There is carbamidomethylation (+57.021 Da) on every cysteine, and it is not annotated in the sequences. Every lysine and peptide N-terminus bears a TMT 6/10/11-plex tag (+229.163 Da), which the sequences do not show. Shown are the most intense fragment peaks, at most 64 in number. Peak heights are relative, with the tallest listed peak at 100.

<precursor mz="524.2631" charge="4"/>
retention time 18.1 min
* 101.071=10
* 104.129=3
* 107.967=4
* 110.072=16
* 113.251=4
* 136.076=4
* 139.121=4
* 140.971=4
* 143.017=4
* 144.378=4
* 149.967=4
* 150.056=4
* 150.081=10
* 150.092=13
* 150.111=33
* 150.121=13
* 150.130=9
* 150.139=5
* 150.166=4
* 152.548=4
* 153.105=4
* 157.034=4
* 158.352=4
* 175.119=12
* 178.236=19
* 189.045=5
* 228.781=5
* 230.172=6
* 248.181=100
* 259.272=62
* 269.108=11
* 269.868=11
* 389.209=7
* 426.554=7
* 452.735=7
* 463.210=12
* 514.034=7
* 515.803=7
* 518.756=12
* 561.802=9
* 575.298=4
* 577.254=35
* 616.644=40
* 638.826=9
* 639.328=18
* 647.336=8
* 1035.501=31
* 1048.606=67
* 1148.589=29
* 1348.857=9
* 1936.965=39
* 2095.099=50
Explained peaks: 175.119 [y1 +R], 463.210 [y3 +QC], 577.254 [y4 +N], 1035.501 [b7], 1148.589 [b8 +L], 638.826 [b9²⁺ +Q], 101.071 [imm Q], 110.072 [imm H], 230.172 [cleaved tag]
Putative IDs:
1) MHNTQHGLQQLNQCR (strong)
Mods: only the fixed ones
Molecular formula: C82[13C]4H141N30[15N]O26S2
Precursor error: +1.1 ppm
Share of listed intensity explained: 20%
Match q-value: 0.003
Protein: Uncharacterized protein YxeD (yxeD, P54943)
Taxon: Bacillus subtilis
Measured neutral mass: 2093.023 Da
Residues whose order the peaks leave open: M1-G7, Q10-L11, Q13-C14

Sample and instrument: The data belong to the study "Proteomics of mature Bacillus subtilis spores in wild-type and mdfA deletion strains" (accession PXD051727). Sample from Bacillus subtilis PY79. Conditions of this sample: strain: PY79; material: mature spores; extract: high pH reversed-phase peptide fraction; fraction: 8. The digest was prepared with trypsin. The spectra were recorded on Orbitrap Fusion.